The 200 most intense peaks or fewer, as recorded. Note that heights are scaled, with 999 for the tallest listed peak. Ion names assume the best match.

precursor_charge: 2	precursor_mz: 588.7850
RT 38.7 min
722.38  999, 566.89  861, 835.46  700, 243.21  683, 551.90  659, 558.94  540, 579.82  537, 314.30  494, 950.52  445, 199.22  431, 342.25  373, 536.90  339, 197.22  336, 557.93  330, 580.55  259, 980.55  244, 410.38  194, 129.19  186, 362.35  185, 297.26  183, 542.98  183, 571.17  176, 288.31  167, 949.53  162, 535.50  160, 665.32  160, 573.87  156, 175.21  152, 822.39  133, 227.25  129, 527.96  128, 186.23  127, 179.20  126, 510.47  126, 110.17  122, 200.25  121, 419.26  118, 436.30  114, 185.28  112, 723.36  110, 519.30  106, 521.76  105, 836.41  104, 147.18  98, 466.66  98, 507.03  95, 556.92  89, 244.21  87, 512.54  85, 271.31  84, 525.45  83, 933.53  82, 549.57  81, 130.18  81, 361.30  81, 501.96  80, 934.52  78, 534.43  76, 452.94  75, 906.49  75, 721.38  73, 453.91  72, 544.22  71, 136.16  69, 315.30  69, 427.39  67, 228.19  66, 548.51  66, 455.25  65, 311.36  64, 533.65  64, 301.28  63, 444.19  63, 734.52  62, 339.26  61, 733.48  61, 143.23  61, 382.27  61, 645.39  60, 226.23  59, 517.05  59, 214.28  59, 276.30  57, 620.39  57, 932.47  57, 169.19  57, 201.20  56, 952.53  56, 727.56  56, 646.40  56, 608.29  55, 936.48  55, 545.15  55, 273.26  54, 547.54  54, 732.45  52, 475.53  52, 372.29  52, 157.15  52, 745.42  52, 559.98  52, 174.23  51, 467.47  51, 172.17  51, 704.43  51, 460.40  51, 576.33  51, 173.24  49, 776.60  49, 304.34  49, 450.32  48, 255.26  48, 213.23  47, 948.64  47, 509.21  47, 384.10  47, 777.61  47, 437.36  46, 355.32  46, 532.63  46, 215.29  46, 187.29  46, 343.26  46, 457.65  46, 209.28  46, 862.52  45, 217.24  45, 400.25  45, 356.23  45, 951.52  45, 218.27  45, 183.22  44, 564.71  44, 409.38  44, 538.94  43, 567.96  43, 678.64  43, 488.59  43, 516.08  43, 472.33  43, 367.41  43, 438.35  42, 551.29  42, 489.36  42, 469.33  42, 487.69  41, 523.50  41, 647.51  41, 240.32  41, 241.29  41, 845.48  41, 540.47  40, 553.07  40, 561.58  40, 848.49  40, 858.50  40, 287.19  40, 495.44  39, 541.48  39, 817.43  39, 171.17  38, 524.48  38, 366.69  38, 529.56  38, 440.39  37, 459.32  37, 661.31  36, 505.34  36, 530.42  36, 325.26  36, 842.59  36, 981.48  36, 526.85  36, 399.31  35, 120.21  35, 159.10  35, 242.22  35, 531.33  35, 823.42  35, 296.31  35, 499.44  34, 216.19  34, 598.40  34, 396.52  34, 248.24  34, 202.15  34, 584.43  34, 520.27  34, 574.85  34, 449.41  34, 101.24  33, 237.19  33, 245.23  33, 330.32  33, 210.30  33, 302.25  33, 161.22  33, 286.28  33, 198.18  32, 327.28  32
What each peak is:
129.19: b2 or y1-H2O
147.18: y1
243.21: b3
342.25: b4
419.26: y3-NH3
436.30: y3
579.82: precursor-H2O^2
665.32: y6
722.38: y7
817.43: y8-H2O
835.46: y8
836.41: y8 isotope
Best candidate: AGNVIGGGDW(+31.99)AK
Certainty: 90%
Modified residues: dioxidation on W10; Elemental formula: C50H77N15O18; Mass error: -1.4 ppm; Share of listed intensity explained: 21%; Backbone bonds with an ion: 6 of 11; Measured neutral mass: 1175.555 Da

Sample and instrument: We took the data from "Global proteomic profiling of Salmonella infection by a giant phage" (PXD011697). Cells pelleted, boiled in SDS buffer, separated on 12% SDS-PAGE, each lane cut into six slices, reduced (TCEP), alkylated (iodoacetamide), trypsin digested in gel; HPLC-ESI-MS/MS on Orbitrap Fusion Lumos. Conditions of this sample: organism: Salmonella enterica serovar Typhimurium; material: cells; medium: M9CA medium with glucose. Protease: trypsin. Instrument = Orbitrap Fusion Lumos. Low-resolution MS/MS; allow 0.5 m/z on fragment masses.